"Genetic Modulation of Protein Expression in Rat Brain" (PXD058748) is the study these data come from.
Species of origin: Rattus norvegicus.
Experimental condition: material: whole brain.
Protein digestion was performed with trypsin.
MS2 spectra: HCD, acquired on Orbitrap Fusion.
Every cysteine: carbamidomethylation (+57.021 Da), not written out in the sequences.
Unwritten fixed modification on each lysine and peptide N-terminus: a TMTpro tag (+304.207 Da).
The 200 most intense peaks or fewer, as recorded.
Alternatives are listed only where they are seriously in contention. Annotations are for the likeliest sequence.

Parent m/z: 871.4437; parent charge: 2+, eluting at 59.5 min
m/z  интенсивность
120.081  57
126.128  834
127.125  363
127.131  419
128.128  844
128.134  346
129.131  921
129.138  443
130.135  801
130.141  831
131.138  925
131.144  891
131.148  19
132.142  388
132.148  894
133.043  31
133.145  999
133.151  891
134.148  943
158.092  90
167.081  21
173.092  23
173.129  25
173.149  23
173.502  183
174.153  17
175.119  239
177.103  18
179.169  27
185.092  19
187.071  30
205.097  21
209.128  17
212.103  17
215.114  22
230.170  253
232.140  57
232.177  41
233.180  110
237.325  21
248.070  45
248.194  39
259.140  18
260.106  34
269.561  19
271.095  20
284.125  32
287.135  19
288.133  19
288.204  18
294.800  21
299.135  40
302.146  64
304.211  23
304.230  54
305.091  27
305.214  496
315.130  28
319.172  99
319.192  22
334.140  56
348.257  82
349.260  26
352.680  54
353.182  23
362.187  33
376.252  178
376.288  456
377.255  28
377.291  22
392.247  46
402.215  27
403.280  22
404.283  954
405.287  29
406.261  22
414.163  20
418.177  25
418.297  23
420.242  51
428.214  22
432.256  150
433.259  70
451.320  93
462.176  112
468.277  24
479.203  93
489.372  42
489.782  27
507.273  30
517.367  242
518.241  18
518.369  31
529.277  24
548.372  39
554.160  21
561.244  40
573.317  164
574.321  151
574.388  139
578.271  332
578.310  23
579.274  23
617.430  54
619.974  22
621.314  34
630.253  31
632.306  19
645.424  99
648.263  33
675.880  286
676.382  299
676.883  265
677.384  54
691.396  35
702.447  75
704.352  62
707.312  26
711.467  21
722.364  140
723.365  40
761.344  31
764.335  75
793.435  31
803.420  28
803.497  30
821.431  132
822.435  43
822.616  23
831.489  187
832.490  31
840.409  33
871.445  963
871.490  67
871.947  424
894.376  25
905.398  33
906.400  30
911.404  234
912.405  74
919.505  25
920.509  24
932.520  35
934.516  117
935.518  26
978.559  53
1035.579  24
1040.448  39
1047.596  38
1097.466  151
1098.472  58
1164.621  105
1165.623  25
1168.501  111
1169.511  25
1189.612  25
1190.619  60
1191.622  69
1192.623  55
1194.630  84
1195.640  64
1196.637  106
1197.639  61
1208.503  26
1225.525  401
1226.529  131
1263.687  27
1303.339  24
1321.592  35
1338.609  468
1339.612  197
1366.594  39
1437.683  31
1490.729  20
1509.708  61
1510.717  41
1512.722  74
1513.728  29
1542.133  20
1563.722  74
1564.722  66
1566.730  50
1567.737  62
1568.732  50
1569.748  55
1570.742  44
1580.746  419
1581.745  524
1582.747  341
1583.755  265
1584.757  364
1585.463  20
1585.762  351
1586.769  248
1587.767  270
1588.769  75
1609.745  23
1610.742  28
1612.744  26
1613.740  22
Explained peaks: 133.145 [tag reporter] | 871.445 [prec^2+] | 404.283 [b1] | 134.148 [tag reporter] | 131.138 [tag reporter] | 129.131 [tag reporter] | 132.148 [tag reporter] | 133.151 [tag reporter] | 131.144 [tag reporter] | 128.128 [tag reporter] | 126.128 [tag reporter] | 130.141 [tag reporter] | 130.135 [tag reporter] | 305.214 [cleaved tag] | 1338.609 [y13] | 376.288 [a1] | 129.138 [tag reporter] | 871.947 [prec^2+ M+1] | 127.131 [tag reporter] | 1225.525 [y12] | 132.142 [tag reporter] | 127.125 [tag reporter] | 128.134 [tag reporter] | 578.271 [y5] | 517.367 [b2] | 175.119 [y1] | 911.404 [y8] | 1339.612 [y13 M+1] | 831.489 [b6] | 1097.466 [y10] | 574.388 [b3] | 1226.529 [y12 M+1] | 462.176 [y4-NH3] | 1168.501 [y11] | 1164.621 [b9] | 319.172 [y3] | 645.424 [b4] | 479.203 [y4] | 158.092 [y1-NH3] | 702.447 [b5] | 764.335 [y7] | 912.405 [y8 M+1] | 302.146 [y3-NH3] | 1098.472 [y10 M+1] | 232.140 [y2] | 120.081 [F immonium] | 334.140 [internal GEF] | 617.430 [a4] | 978.559 [b7] | 248.070 [internal CS] | 489.372 [a2] | 561.244 [y5-NH3] | 1040.448 [y9] | 1321.592 [y13-NH3] | 260.106 [internal VC] | 518.369 [b2 M+1] | 133.043 [C(cam) immonium] | 832.490 [b6 M+1] | 803.497 [a6] | 187.071 [internal GE] | 405.287 [b1 M+1] | 315.130 [internal GAGE] | 1263.687 [b10] | 305.091 [internal CSG] | 707.312 [y6] | 1208.503 [y12-NH3] | 894.376 [y8-NH3] | 1169.511 [y11 M+1] | 1165.623 [b9 M+1] | 1035.579 [b8] | 579.274 [y5 M+1] | 377.291 [a1 M+1] | 215.114 [y2-NH3] | 205.097 [internal FG] | 131.148 [tag reporter] | 177.103 [internal FG-CO]
Candidate sequences:
1) VIGAGEFGEVCSGR - 99%
Modifications: only the fixed ones; Matched intensity: 69%; Backbone bonds with an ion: 13 of 13; Order not fixed by the main ion series: none